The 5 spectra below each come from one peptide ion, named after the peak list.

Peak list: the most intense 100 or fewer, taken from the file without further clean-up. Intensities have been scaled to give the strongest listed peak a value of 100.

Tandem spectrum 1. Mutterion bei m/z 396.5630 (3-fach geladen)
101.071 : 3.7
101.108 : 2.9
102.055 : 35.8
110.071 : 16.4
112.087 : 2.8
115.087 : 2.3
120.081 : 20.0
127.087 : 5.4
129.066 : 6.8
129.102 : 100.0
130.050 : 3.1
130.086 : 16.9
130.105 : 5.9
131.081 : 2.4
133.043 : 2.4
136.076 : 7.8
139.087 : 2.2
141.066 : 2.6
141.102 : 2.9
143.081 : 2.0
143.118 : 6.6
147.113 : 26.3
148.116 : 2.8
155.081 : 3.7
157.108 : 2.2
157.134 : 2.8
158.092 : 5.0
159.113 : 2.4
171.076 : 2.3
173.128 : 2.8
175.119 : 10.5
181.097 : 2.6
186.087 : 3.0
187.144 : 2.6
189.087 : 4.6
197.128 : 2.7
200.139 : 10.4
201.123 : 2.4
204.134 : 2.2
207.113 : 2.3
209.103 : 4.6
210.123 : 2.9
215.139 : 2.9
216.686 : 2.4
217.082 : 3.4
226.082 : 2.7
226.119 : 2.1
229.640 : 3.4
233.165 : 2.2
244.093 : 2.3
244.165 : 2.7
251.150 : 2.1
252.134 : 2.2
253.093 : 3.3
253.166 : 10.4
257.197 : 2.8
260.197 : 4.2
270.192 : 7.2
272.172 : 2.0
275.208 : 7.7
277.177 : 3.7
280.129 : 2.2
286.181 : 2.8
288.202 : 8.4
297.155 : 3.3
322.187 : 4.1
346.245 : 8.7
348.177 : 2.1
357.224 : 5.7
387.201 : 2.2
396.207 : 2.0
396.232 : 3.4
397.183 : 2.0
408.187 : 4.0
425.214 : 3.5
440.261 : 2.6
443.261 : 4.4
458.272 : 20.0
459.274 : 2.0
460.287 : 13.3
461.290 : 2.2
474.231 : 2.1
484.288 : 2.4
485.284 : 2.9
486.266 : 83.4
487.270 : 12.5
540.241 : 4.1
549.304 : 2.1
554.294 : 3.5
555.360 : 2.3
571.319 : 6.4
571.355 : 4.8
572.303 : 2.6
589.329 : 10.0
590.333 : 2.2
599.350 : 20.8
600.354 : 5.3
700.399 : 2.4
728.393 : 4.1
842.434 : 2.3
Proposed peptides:
* LRSEIENAKK (prob. 0.99)
Chemical formula: C50H90N16O17
Explained intensity: 63%
Ion assignments: 101.108 Imm-K, 102.055 Imm-E, 112.087 Imm-R-NH3, 127.087 b2-NH3²⁺, 129.102 y1-H2O, 130.086 y1-NH3, 130.105 y1-H2O iso1, 147.113 y1, 148.116 y1 iso1, 253.166 b2-NH3, 257.197 y2-H2O, 270.192 b2, 275.208 y2, 346.245 y3, 357.224 b3, 443.261 y4-NH3, 458.272 a4, 459.274 a4 iso1, 460.287 y4, 461.290 y4 iso1, 486.266 b4, 487.270 b4 iso1, 571.319 y5-H2O, 571.355 a5, 572.303 y5-NH3, 589.329 y5, 590.333 y5 iso1, 599.350 b5, 600.354 b5 iso1, 700.399 a6, 728.393 b6, 842.434 b7

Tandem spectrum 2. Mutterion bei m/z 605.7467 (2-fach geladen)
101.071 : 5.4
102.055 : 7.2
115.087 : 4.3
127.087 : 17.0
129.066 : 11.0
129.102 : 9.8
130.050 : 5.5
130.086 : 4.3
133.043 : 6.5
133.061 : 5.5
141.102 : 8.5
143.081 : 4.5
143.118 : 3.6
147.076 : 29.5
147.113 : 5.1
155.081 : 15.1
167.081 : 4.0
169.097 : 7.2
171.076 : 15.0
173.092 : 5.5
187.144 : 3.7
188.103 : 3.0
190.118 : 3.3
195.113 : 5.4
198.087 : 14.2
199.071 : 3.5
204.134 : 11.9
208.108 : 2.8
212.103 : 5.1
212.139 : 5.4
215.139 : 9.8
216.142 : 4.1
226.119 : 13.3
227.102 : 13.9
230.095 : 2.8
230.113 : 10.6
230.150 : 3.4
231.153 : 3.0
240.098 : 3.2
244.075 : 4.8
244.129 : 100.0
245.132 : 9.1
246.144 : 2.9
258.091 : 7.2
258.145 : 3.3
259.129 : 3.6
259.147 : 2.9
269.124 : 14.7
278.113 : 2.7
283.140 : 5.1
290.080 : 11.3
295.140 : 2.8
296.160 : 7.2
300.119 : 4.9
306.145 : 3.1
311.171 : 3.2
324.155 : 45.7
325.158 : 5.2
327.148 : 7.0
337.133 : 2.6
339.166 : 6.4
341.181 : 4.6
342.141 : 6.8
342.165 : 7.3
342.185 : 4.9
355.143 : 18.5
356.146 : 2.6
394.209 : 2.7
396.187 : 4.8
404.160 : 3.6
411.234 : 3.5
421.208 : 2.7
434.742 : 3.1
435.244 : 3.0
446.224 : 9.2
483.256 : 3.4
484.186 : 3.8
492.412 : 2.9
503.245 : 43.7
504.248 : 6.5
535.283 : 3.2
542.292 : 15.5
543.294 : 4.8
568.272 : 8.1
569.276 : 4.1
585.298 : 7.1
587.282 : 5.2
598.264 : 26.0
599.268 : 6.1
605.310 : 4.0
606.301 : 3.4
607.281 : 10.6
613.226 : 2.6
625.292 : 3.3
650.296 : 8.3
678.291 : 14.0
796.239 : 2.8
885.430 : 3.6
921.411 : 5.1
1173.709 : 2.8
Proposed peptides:
* EC(cam)PPEPPC(cam)PQ (prob. 0.98)
Chemical formula: C50H75N13O18S2
Explained intensity: 42%
Ion assignments: 101.071 Imm-Q, 102.055 a1, 129.066 y1-H2O, 130.050 y1-NH3, 133.043 Imm-C(cam), 147.076 y1, 226.119 y2-H2O, 227.102 y2-NH3, 244.129 y2, 245.132 y2 iso1, 290.080 b2, 306.145 PPE-H2O internal, 324.155 PPE internal, 325.158 PPE internal iso1, 355.143 C(cam)PP internal, 356.146 C(cam)PP internal iso1, 404.160 y3, 421.208 PPEP internal, 484.186 b4, 598.264 y5, 599.268 y5 iso1, 613.226 b5, 678.291 PPEPPC(cam) internal, 921.411 y8

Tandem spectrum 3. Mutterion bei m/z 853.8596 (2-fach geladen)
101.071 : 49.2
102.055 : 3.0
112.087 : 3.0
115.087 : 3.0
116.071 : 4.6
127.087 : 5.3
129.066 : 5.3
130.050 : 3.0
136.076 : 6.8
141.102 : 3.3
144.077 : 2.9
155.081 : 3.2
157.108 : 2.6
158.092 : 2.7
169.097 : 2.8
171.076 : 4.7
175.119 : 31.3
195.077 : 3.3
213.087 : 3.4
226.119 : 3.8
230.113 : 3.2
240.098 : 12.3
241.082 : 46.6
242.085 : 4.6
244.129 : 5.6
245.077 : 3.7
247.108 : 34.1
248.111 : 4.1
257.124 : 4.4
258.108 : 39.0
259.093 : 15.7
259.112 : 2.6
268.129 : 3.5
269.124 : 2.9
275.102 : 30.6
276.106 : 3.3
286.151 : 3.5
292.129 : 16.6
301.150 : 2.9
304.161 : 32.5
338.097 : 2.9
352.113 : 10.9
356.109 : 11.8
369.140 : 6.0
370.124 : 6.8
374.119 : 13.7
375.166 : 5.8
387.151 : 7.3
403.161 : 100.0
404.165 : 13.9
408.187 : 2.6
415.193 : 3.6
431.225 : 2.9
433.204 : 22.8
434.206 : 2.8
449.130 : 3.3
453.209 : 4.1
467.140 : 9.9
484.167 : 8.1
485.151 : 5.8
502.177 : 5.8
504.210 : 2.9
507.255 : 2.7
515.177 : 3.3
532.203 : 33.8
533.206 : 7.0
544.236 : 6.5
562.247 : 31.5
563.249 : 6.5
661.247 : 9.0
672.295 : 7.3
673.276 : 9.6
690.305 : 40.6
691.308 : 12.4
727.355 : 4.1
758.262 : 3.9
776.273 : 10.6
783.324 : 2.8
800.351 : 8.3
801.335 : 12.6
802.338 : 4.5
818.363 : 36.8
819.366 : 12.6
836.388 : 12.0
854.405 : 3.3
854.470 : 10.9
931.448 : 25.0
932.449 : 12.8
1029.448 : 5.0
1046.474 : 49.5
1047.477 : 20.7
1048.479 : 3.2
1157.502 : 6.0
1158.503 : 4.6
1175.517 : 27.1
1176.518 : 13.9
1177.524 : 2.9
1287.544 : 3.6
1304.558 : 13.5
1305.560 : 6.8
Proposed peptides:
* (pyro)-QYQEEDLQQEEER (prob. 0.99)
Chemical formula: C70H103N19O31
Explained intensity: 87%
Ion assignments: 101.071 Imm-Q, 102.055 Imm-E, 112.087 Imm-R-NH3, 136.076 Imm-Y, 157.108 y1-H2O, 158.092 y1-NH3, 175.119 y1, 230.113 QE-CO internal, 240.098 QE-H2O internal, 241.082 EE-H2O internal, 242.085 EE-H2O internal iso1, 245.077 ED internal, 247.108 a2, 248.111 a2 iso1, 257.124 QQ internal, 258.108 QE internal, 259.093 EE internal, 259.112 QE internal iso1, 275.102 b2, 276.106 b2 iso1, 286.151 y2-H2O, 292.129 YQ internal, 304.161 y2, 356.109 EED-H2O internal, 369.140 QEE-H2O internal, 374.119 EED internal, 375.166 a3, 387.151 QEE internal, 403.161 b3, 404.165 b3 iso1, 415.193 y3-H2O, 433.204 y3, 434.206 y3 iso1, 502.177 QEED internal, 504.210 a4, 515.177 b4-NH3, 532.203 b4, 533.206 b4 iso1, 544.236 y4-H2O, 562.247 y4, 563.249 y4 iso1, 661.247 b5, 672.295 y5-H2O, 673.276 y5-NH3, 690.305 y5, 691.308 y5 iso1, 758.262 b6-H2O, 776.273 b6, 800.351 y6-H2O, 801.335 y6-NH3, 802.338 y6-NH3 iso1, 818.363 y6, 819.366 y6 iso1, 931.448 y7, 932.449 y7 iso1, 1029.448 y8-NH3, 1046.474 y8, 1047.477 y8 iso1, 1048.479 y8 iso2, 1157.502 y9-H2O, 1158.503 y9-H2O iso1, 1175.517 y9, 1176.518 y9 iso1, 1177.524 y9 iso2, 1287.544 y10-NH3, 1304.558 y10, 1305.560 y10 iso1

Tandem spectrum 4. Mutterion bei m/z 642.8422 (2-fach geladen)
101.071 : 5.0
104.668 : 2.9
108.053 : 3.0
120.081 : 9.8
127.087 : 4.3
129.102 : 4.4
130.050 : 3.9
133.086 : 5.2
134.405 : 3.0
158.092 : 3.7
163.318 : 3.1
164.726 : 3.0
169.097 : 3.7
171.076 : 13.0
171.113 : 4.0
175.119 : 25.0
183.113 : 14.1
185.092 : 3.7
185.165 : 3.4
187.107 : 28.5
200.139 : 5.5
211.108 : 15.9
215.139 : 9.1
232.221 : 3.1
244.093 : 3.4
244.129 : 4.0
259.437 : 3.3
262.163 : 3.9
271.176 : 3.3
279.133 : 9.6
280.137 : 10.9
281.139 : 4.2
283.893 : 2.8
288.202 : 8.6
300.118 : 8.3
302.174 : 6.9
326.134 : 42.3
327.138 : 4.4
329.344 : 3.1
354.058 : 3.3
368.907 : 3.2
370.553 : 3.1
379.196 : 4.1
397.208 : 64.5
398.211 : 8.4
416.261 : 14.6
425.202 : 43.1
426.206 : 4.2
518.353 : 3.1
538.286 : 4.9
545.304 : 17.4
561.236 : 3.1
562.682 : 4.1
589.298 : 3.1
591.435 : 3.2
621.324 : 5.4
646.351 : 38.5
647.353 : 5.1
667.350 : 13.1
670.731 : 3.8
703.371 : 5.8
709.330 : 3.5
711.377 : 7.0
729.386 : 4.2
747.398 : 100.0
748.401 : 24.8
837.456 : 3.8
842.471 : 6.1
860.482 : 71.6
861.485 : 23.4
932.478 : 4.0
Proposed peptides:
* (pyro)-QVDVLTTEQLR (prob. 0.99)
Chemical formula: C55H93N15O20
Explained intensity: 70%
Ion assignments: 101.071 Imm-Q, 158.092 y1-NH3, 175.119 y1, 183.113 a2, 211.108 b2, 215.139 LT internal, 271.176 y2-NH3, 288.202 y2, 326.134 b3, 327.138 b3 iso1, 397.208 a4, 398.211 a4 iso1, 416.261 y3, 425.202 b4, 426.206 b4 iso1, 538.286 b5, 545.304 y4, 621.324 b6-H2O, 646.351 y5, 647.353 y5 iso1, 729.386 y6-H2O, 747.398 y6, 748.401 y6 iso1, 842.471 y7-H2O, 860.482 y7, 861.485 y7 iso1

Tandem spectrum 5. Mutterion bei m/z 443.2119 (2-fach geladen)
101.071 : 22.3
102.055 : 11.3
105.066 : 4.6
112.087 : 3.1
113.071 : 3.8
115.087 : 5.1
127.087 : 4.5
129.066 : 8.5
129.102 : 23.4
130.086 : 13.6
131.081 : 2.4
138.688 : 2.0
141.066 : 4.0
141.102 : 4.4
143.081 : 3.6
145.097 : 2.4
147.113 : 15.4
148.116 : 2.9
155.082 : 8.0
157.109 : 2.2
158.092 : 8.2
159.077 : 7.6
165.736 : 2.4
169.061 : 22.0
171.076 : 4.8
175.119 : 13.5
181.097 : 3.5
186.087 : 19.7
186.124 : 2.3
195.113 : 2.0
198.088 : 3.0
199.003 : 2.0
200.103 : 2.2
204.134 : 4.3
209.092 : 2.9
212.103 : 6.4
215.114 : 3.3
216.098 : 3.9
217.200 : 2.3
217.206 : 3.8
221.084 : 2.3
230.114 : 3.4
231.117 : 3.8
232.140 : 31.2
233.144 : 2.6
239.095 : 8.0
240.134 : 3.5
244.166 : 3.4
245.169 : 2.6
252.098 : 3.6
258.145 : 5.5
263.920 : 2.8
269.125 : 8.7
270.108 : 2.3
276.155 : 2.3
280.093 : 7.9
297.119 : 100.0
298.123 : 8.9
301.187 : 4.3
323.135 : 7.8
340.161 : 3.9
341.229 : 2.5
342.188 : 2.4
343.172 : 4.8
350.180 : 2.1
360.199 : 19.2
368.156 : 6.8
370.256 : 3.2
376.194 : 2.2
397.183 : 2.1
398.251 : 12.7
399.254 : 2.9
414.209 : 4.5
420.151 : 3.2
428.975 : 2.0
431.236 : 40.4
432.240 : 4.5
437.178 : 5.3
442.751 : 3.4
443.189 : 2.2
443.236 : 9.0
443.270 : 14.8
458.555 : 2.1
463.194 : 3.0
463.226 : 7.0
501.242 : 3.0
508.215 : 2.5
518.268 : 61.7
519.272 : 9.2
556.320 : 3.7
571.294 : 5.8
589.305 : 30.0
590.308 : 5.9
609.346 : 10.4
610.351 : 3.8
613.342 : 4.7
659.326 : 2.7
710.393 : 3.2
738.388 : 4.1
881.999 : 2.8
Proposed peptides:
* (pyro)-QGQASAQGR (prob. 0.99)
Chemical formula: C34H56N14O14
Explained intensity: 61%
Ion assignments: 101.071 Imm-Q, 112.087 Imm-R-NH3, 131.081 AS-CO internal, 141.066 a2, 157.109 y1-H2O, 158.092 y1-NH3, 159.077 AS internal, 169.061 b2, 175.119 y1, 186.087 GQ internal, 200.103 QA internal, 212.103 ASA-H2O internal, 215.114 y2-NH3, 230.114 ASA internal, 232.140 y2, 233.144 y2 iso1, 269.125 a3, 280.093 b3-NH3, 297.119 b3, 298.123 b3 iso1, 340.161 a4, 342.188 y3-H2O, 343.172 y3-NH3, 350.180 y7-H2O²⁺, 360.199 y3, 368.156 b4, 414.209 y4-NH3, 431.236 y4, 432.240 y4 iso1, 437.178 b5-H2O, 501.242 y5-NH3, 508.215 b6-H2O, 518.268 y5, 519.272 y5 iso1, 571.294 y6-H2O, 589.305 y6, 590.308 y6 iso1

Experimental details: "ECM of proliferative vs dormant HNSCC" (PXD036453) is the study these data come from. The study's record names Homo sapiens and Mus musculus. Tumors mechanically disrupted, decellularized by sequential buffer extraction (CNCS kit) to enrich insoluble ECM; reduced (DTT), alkylated, PNGaseF-deglycosylated, Lys-C/trypsin digested, desalted; label-free LC-MS/MS on Orbitrap. Experimental condition: strain: HEp3; material: tumor xenograft; health: head and neck squamous cell carcinoma; tumor state: dormant; extract: decellularized ECM-enriched insoluble fraction. The proteins underwent trypsin digestion. Analysis was carried out on LTQ Orbitrap Velos.